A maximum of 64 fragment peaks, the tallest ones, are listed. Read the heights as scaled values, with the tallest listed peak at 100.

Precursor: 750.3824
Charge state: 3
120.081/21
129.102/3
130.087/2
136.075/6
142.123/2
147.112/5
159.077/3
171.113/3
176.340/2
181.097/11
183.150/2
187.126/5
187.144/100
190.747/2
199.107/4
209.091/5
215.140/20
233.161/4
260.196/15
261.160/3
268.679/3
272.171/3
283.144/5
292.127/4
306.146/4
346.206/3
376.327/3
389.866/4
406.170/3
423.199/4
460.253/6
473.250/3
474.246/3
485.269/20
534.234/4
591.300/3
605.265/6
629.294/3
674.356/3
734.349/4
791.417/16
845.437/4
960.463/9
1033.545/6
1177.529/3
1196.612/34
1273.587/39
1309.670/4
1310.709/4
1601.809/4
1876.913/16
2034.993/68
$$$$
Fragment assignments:
m/z 147.11: y1+ +K
m/z 260.20: y2+ +L
m/z 591.30: y5+ +ESD
m/z 791.42: y7+ +SL
m/z 460.25: y8++ +K
m/z 1033.55: y9+ +N
m/z 1196.61: y10+ +Y
m/z 1876.91: y15+
m/z 2034.99: y17+ +SA
m/z 215.14: b2+ +TI
m/z 129.10: y1-H2O+
m/z 130.09: y1-NH3+
m/z 187.14: a2+
m/z 159.08: int. SA
m/z 306.15: int. SAF
m/z 120.08: F immonium
m/z 136.08: Y immonium
ID: TISAFYEQLYNKSLESDLK
Assignment confidence: near certain, 99%
Lower-ranked matches: none found
Modified residues: none
Molecular formula: C102H157N23O34
Share of listed intensity explained: 64%
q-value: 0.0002
Measured neutral mass: 2248.125 Da

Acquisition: Organisms in this study: Spodoptera frugiperda and Trichoplusia ni. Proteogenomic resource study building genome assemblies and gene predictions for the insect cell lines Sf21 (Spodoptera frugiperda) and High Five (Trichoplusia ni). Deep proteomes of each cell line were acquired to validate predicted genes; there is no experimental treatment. The protease used was trypsin. Fragment m/z values are singly charged equivalents where a charge could be assigned, and as recorded otherwise.